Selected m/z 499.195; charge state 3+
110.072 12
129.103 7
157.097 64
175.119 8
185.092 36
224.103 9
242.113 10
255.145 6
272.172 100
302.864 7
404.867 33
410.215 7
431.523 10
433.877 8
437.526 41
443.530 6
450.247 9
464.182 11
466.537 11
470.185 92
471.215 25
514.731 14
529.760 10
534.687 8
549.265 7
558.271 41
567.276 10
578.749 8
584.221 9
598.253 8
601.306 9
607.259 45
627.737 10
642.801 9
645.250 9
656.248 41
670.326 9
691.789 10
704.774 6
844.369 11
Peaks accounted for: 175.119 is y1; 272.172 is y2; 534.687 is y8 2+; 584.221 is y9 2+; 627.737 is y10 2+; 656.248 is y11 2+; 704.774 is y12 2+; 470.185 is y12 3+; 185.092 is b2; 242.113 is b3; 255.145 is y2-NH3; 645.250 is y5-H3PO4; 578.749 is y10-H3PO4 2+; 607.259 is y11-H3PO4 2+; 224.103 is b3-H2O; 157.097 is a2; 466.537 is parent-H3PO4 3+; 110.072 is imm. H
Assignment: SPGSVSTHHS[Phospho]S[Phospho]PR - 75%; or SPGSVS[Phospho]THHSS[Phospho]PR - 15%
Localization is not certain.
Source protein: Membrane-associated guanylate kinase, WW and PDZ domain-containing protein 2 (MAGI2, Q86UL8)
Position in protein: 875-887
Observed mass: 1494.563 Da

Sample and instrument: Sample species: Homo sapiens. Sample details: material: brain tissue, entorhinal cortex; clinical group: Alzheimer's disease (Braak stage III-IV); extract: Fe(III)-IMAC phosphopeptide enrichment. The peptides result from digestion with trypsin. The instrument was Q Exactive HF, and the fragmentation method was HCD.